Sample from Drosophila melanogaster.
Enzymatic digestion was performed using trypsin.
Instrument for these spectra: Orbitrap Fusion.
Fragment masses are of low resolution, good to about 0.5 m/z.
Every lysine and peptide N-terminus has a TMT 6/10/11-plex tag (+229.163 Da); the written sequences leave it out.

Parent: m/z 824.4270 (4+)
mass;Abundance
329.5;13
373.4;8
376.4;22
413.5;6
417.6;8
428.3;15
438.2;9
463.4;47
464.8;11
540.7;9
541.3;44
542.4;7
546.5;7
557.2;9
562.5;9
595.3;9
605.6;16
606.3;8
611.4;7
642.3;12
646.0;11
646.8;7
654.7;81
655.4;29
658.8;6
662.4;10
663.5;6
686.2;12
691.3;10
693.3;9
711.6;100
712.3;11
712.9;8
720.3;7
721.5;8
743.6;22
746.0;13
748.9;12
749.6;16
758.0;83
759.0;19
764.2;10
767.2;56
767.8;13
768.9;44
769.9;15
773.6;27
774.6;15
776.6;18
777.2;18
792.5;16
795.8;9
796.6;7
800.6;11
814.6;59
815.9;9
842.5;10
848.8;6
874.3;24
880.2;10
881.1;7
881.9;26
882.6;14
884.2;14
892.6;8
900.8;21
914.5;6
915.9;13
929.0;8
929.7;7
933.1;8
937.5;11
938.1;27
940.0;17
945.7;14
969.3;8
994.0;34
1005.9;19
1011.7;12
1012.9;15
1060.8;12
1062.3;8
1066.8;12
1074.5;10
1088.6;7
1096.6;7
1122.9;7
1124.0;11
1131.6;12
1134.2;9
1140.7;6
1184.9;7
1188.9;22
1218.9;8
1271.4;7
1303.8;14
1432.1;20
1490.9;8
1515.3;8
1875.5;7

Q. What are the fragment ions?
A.
mz,ion
376.4,y1+ +K
463.4,y2+ +S
562.5,y3+ +V
773.6,y5+ +PN
1011.7,y7+ +AS[+79.9663]
1140.7,y8+ +E
711.6,y11++ +LPA
768.9,y12++ +D
881.9,y14++ +LL
329.5,b1+ +V
428.3,b2+ +V
541.3,b3+ +L
743.6,b5+ +TT
945.7,b7+ +SD
1060.8,b8+ +D
1188.9,b9+ +Q
1303.8,b10+ +D
767.2,b12++ +QT
880.2,b14++ +LL
937.5,b15++ +D
994.0,b16++ +L
842.5,y6-H3PO4+
720.3,y12-H3PO4++
776.6,y13-H3PO4++
814.6,b13-H2O++
542.4,b3+ 13C
774.6,y5+ 13C

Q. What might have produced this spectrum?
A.
* VVLTTSDDQDQTLLDLPAEAS[+79.9663]PNVSK (almost certain)

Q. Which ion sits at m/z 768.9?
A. It is y12++ at m/z 768.9: the last 12 residues (DLPAEASPNVSK), charge 2+.

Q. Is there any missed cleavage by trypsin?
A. None present.